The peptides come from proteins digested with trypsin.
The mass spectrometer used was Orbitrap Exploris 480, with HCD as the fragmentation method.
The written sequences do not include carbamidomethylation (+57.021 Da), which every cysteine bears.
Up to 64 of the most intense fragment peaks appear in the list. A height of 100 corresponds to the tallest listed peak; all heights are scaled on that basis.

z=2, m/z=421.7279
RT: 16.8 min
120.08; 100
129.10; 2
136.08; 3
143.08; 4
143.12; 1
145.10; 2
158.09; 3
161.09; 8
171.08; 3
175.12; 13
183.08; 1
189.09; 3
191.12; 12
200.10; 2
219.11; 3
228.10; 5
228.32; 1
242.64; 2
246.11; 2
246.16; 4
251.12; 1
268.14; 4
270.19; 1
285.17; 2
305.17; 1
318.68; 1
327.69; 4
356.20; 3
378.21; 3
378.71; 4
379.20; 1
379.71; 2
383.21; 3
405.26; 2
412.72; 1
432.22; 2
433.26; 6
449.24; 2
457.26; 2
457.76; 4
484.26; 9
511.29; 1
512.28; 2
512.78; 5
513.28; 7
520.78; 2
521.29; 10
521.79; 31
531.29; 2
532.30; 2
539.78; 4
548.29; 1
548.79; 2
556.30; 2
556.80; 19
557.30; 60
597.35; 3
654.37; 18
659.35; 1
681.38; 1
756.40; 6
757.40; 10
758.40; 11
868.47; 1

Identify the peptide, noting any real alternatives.
STGLTHAR (prob. 99%)

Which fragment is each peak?
175.12 y1 +R, 246.16 y2 +A, 383.21 y3 +H, 484.26 y4 +T, 242.64 y4++, 597.35 y5 +L, 654.37 y6 +G, 327.69 y6++, 378.21 y7++ +T, 189.09 b2 +ST, 246.11 b3 +G, 158.09 y1-NH3, 318.68 y6-H2O++, 171.08 b2-H2O, 228.10 b3-H2O, 161.09 a2, 412.72 precursor-H2O++

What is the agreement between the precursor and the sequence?
By calculation the m/z is 421.7276, which means an error of +0.8 ppm.

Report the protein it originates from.
Putative lipoprotein YfiB (yfiB, P07021, Escherichia coli), residues 80 to 87.